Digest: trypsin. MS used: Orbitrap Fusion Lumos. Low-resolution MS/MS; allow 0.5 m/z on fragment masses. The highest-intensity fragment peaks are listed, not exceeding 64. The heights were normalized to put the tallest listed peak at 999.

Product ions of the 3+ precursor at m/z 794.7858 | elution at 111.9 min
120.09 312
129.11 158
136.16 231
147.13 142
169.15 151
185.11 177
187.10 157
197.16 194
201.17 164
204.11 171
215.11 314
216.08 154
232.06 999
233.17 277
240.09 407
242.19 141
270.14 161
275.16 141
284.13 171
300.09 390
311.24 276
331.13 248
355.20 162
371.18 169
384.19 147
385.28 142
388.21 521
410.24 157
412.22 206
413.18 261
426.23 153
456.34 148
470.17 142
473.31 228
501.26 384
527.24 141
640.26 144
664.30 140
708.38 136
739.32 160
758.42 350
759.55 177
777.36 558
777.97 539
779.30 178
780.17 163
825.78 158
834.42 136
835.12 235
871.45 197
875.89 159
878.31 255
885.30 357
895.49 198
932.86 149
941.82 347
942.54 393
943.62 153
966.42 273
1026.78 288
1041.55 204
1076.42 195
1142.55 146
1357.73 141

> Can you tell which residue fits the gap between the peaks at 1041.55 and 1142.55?
Gap of 101.00 observed, consistent with residue mass 101.05 for threonine (T).

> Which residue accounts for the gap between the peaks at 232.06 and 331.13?
The gap comes to 99.07. The residue that fits is valine (V), residue mass 99.07.

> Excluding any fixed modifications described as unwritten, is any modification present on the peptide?
Yes, it has carbamidomethylation on C2.

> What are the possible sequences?
AC[Carbamidomethyl]VGIITNPVNTTVAIAAEVLKK
Match confidence: 99%
Could also be: none found

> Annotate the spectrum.
y1-H2O (129.11), y1 (147.13), a2 (204.11), b2 (232.06), y2 (275.16), b3 (331.13), y3 or b4 (388.21), b5 (501.26), y7 (758.42), y7 iso1 (759.55), y15++ (777.36), y16++ (834.42), y8 (871.45), y17++ (885.30), y18++ (941.82), y9 (942.54), y9 iso1 (943.62), y20++ (1026.78), y10 (1041.55), y21++ (1076.42), y11 (1142.55), y13 (1357.73)

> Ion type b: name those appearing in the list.
b2, b3 and b5.

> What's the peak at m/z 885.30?
The ion observed at m/z 885.30 is y17++. It represents the last 17 residues (TNPVNTTVAIAAEVLKK), charge 2+.

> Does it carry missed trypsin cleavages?
Yes: after K22 (1 in all).

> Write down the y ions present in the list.
y1, y2, y7, y8, y9, y10, y11, y13, y15, y16, y17, y18, y20 and y21.